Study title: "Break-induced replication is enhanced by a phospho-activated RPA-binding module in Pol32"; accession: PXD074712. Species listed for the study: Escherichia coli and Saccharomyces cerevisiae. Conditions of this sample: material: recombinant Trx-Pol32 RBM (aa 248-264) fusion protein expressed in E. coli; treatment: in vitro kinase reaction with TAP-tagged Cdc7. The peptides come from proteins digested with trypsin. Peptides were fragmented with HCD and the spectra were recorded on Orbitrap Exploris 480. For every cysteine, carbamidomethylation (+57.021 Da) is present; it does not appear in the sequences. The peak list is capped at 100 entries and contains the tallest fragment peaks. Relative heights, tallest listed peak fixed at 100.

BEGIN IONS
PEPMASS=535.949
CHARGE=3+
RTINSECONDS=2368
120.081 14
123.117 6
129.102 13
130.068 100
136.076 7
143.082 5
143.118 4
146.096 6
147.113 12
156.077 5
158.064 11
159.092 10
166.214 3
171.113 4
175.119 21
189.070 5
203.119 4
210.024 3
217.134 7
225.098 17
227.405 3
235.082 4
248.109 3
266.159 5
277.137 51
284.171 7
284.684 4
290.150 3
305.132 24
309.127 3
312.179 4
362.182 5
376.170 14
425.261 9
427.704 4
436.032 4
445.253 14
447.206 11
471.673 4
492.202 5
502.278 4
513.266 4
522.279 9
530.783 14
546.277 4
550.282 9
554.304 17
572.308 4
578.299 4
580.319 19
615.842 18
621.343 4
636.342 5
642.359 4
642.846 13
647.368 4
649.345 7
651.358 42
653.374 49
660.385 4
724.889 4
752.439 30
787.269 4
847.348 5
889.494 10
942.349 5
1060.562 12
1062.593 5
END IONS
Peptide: (+26.02)-MFAAVGNHVVELHR
Confidence in the match: 85%
Calculated mass: 1604.8246 Da | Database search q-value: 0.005 | From protein: Ribosomal small subunit pseudouridine synthase A (rsuA, P0AA45) | Location: 189-202 | Organism: Escherichia coli | Order not fixed by the main ion series: none
Identified fragments: 175.119 (y1) | 312.179 (y2) | 425.261 (y3) | 554.304 (y4) | 653.374 (y5) | 752.439 (y6) | 889.494 (y7) | 445.253 (y7++) | 502.278 (y8++) | 1060.562 (y9) | 530.783 (y9++) | 580.319 (y10++) | 615.842 (y11++) | 651.358 (y12++) | 724.889 (y13++) | 158.064 (b1) | 305.132 (b2) | 376.170 (b3) | 447.206 (b4) | 546.277 (b5) | 427.704 (b8++) | 636.342 (y5-NH3) | 522.279 (y9-NH3++) | 642.359 (y12-H2O++) | 642.846 (y12-NH3++) | 130.068 (a1) | 277.137 (a2) | 143.082 (internal AA) | 143.118 (internal AV-CO) | 171.113 (internal AV) | 290.150 (internal FAA) | 120.081 (imm(F))